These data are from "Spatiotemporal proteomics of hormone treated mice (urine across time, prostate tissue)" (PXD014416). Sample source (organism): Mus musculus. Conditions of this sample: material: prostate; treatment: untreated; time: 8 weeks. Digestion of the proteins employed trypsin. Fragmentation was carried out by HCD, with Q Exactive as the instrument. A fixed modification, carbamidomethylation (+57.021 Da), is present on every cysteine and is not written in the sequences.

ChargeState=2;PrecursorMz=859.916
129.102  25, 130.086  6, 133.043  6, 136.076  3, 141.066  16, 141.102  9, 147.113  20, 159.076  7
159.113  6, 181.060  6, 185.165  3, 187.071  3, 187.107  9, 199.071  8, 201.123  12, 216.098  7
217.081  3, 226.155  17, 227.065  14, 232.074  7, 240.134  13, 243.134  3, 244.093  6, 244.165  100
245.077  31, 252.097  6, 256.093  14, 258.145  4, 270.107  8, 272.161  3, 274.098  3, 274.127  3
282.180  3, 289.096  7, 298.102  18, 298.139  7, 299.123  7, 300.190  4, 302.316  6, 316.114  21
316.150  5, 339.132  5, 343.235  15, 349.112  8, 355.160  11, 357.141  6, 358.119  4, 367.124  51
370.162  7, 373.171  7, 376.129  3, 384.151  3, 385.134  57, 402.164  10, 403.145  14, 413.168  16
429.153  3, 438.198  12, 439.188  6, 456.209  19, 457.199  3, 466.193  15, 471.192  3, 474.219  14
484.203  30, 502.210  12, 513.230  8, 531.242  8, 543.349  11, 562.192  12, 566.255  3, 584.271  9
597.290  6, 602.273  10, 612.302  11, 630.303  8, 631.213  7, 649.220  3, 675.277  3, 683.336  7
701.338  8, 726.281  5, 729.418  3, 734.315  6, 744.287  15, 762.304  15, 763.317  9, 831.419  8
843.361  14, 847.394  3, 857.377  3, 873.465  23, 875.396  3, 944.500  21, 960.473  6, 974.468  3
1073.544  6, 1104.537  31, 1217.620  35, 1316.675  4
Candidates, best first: {"EDASVICAGSADSLVPK": 0.99}
Modified residues: only the fixed ones; Calculated mass: 1717.8193 Da; Explained intensity: 58%; Cleavages seen: 12 of 16; Protein's organism: Mus musculus; Measured neutral mass: 1717.817 Da; Order taken from the database: E1-D2, G9-S10, A11-D12, S13-L14
Ion assignments:
y1-H2O	129.102
y1-NH3	130.086
immonium C(cam)	133.043
int(AS-H2O)	141.066
y1	147.113
int(AS)	159.076
int(SV-CO)	159.113
int(DA)	187.071
int(SV)	187.107
int(SL)	201.123
int(AGS)	216.098
a2	217.081
y2-H2O	226.155
b2-H2O	227.065
int(CA)	232.074
int(ASV-H2O)	240.134
y2	244.165
b2	245.077
int(ASV)	258.145
int(SVI-H2O)	282.180
int(CAG)	289.096
b3-H2O	298.102
int(DSL-H2O)	298.139
int(SVI)	300.190
b3	316.114
int(DSL)	316.150
y3	343.235
int(DASV)	373.171
int(CAGS)	376.129
b4-H2O	385.134
b4	403.145
a5	474.219
b5-H2O	484.203
b5	502.210
y5	543.349
b6-H2O	597.290
y7	729.418
y9	873.465
y10	944.500
y11	1104.537
y12	1217.620
y13	1316.675